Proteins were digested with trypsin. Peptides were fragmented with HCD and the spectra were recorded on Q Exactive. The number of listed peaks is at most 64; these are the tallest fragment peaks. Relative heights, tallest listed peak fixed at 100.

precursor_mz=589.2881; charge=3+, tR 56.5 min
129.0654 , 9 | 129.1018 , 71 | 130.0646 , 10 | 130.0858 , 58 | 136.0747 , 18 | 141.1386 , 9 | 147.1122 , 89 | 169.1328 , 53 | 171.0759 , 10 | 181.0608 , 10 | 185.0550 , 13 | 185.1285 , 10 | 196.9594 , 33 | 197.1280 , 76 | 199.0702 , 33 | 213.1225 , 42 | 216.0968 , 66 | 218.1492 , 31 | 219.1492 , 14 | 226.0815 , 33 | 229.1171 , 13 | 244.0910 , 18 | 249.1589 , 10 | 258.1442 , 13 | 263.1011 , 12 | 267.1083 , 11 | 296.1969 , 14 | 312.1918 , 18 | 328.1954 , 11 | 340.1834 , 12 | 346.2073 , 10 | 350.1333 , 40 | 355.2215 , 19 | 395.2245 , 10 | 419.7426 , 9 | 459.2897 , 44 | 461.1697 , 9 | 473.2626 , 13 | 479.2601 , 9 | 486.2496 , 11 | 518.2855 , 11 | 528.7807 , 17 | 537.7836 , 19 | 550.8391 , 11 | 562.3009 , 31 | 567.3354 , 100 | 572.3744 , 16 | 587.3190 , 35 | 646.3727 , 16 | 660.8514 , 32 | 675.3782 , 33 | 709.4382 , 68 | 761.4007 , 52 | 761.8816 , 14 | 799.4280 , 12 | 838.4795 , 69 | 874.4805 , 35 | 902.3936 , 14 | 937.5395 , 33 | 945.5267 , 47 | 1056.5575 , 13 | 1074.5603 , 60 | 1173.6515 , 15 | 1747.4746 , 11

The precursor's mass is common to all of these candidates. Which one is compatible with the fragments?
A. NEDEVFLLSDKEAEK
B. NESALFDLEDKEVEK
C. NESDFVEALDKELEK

Choose C, NESDFVEALDKELEK.

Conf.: 99%
Peak annotations: y1-H2O at 129.1018 | y1-NH3 at 130.0858 | y1 at 147.1122 | a2 at 216.0968 | b2-H2O at 226.0815 | b2 at 244.0910 | y2-H2O at 258.1442 | int(SDF) at 350.1333 | y8++ at 473.2626 | int(LDKE) at 486.2496 | y9-H2O++ at 528.7807 | y9++ at 537.7836 | y10++ at 587.3190 | y5 at 646.3727 | y11++ at 660.8514 | y6 at 761.4007 | y13++ at 761.8816 | y7 at 874.4805 | y8 at 945.5267 | y9-H2O at 1056.5575 | y9 at 1074.5603